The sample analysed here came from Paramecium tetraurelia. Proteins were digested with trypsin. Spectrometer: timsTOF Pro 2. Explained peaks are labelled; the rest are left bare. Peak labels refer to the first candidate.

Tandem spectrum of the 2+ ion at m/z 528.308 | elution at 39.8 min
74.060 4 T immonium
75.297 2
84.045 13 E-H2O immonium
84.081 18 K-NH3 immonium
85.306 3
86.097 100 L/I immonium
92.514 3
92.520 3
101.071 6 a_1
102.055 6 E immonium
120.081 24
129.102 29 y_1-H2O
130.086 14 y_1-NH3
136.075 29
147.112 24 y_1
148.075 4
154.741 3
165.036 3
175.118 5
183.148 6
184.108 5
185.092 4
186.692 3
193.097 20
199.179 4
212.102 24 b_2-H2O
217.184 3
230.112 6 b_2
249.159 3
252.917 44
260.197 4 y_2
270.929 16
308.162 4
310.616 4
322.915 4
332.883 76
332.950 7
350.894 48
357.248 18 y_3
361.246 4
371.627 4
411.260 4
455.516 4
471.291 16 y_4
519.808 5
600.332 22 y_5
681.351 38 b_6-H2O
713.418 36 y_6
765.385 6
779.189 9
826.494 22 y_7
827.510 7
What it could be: {"QTIIENPIK": "99%"}
Formula: C47H82N12O15; Calculated mass: 1054.6023 Da; Intensity explained: 52%; From protein: Uncharacterized protein (GSPATT00001143001, A0CVX4); Protein positions: 167-175; Neutral mass: 1054.601 Da